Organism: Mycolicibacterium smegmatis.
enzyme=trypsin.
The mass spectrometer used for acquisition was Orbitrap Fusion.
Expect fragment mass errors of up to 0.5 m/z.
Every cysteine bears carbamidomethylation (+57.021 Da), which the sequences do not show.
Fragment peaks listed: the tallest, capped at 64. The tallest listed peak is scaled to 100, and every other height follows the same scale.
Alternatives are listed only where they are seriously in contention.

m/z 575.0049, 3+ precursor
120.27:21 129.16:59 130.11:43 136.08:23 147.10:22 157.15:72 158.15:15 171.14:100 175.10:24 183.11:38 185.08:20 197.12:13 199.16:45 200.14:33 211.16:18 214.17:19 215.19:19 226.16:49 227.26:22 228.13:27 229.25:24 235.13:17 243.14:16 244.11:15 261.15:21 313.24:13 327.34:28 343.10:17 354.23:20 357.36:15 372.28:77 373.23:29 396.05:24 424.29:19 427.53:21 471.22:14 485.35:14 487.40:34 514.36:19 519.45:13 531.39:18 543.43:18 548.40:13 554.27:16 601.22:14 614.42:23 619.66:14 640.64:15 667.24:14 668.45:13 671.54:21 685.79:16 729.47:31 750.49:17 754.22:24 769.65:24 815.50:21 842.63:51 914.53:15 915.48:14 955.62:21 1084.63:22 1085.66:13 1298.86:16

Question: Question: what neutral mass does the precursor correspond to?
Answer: That works out to 1721.993 Da: (m/z − 1.00728) × 3.

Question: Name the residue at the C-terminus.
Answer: K = lysine.

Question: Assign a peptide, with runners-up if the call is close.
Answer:
1) VVQVGGVEILDELPKK: confident

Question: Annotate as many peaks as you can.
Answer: 129.16 y1-H2O, 147.10 y1, 171.14 a2, 199.16 b2, 327.34 b3, 354.23 y3-H2O, 372.28 y3, 485.35 y4, 614.42 y5, 729.47 y6, 842.63 y7, 955.62 y8, 1084.63 y9, 1085.66 y9 isotope